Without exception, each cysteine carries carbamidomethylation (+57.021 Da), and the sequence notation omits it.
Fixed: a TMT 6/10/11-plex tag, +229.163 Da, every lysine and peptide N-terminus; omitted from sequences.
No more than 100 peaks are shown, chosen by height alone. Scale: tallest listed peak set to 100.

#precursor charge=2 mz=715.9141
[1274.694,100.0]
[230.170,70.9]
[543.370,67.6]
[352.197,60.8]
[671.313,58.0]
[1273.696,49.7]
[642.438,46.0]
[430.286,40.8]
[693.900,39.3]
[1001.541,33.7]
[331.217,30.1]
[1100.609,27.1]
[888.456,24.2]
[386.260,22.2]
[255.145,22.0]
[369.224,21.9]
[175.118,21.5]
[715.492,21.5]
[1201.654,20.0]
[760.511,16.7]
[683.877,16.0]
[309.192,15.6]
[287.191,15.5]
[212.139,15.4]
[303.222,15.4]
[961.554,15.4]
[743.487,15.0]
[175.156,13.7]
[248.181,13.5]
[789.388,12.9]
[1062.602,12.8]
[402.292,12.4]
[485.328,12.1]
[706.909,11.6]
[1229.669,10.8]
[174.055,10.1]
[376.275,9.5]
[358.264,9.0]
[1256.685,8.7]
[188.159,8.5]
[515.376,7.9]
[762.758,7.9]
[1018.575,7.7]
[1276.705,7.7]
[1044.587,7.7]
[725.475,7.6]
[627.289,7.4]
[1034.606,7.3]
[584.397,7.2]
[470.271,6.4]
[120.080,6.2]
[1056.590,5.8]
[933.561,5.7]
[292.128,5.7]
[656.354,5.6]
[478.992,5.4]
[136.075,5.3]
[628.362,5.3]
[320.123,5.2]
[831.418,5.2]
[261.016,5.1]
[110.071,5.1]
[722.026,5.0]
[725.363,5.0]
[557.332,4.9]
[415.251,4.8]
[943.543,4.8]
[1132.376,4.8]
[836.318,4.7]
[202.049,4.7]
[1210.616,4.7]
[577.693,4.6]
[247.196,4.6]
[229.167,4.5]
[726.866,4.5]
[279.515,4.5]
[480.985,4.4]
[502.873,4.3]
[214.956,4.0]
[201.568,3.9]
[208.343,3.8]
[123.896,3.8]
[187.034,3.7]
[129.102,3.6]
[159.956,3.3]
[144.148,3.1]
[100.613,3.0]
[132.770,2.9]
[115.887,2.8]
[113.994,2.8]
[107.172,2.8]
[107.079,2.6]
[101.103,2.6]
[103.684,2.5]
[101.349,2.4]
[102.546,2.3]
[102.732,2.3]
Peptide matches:
1. TVLVTW(+31.99)TPPR (confidence 90%)
Modifications: dioxidation on W6
Theoretical neutral mass: 1429.8132 Da
Intensity explained: 53%
Bond coverage: 8 of 9
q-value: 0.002
From protein: Fibronectin (Fn1, P11276)
Organism: Mus musculus
Fragment ions: 175.12 -> y1 | 369.22 -> y3 | 470.27 -> y4 | 789.39 -> y6 | 888.46 -> y7 | 1001.54 -> y8 | 1100.61 -> y9 | 331.22 -> b1 | 430.29 -> b2 | 543.37 -> b3 | 642.44 -> b4 | 743.49 -> b5 | 961.55 -> b6 | 1062.60 -> b7 | 255.15 -> y2-NH3 | 352.20 -> y3-NH3 | 671.31 -> y5-NH3 | 725.48 -> b5-H2O | 943.54 -> b6-H2O | 1044.59 -> b7-H2O | 303.22 -> a1 | 402.29 -> a2 | 515.38 -> a3 | 715.49 -> a5 | 933.56 -> a6 | 1034.61 -> a7 | 706.91 -> precursor-H2O++ | 292.13 -> internal TW(+31.99)-CO | 320.12 -> internal TW(+31.99) | 230.17 -> cleaved tag

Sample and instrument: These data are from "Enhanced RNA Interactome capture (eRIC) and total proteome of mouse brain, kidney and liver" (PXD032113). Biological source: Mus musculus. Ex vivo enhanced RNA interactome capture (eRIC) was used to define the RNA-bound proteomes of mouse brain, kidney and liver, comparing UV-crosslinked organ cryosections with non-crosslinked controls and with the total proteome input. Peptides were produced with trypsin as the protease. Measured on Orbitrap Fusion Lumos.